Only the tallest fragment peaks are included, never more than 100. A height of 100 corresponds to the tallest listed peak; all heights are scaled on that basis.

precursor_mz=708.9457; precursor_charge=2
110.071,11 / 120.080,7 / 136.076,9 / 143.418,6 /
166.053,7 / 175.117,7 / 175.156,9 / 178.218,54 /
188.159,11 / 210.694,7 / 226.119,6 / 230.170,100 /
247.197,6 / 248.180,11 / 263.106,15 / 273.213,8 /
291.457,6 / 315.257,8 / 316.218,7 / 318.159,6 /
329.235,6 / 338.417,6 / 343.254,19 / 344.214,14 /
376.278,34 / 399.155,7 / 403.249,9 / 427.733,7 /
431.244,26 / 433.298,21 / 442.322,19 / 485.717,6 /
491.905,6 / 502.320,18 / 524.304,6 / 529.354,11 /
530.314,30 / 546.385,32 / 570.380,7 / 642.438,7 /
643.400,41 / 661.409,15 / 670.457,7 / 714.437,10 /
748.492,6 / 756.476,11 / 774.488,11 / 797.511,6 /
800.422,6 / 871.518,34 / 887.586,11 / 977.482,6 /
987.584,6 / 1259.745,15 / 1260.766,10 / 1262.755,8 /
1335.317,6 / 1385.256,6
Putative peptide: (tmt)-NSVILDLGK(tmt) 99%
Modified residues: a TMT 6/10/11-plex tag on the N-terminus and a TMT 6/10/11-plex tag on K9
Monoisotopic mass: 1415.8754 Da
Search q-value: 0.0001
Protein match: Myopalladin (Mypn, Q5DTJ9)
Taxon: Mus musculus
Measured neutral mass: 1415.877 Da
Assignments: 230.170 (tag ion), 316.218 (a1), 344.214 (b1), 376.278 (y1), 403.249 (a2), 431.244 (b2), 433.298 (y2), 502.320 (a3), 529.354 (y3-NH3), 530.314 (b3), 546.385 (y3), 643.400 (b4), 661.409 (y4), 756.476 (b5), 774.488 (y5), 871.518 (b6), 887.586 (y6)

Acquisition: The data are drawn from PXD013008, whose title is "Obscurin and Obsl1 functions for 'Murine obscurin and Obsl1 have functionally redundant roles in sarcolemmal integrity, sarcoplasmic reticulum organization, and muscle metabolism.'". Source species: Mus musculus. Sample conditions: run type: fraction series; material: tibialis anterior muscle. Protein digestion was performed with trypsin. Instrument: LTQ Orbitrap Elite (fragmentation by HCD).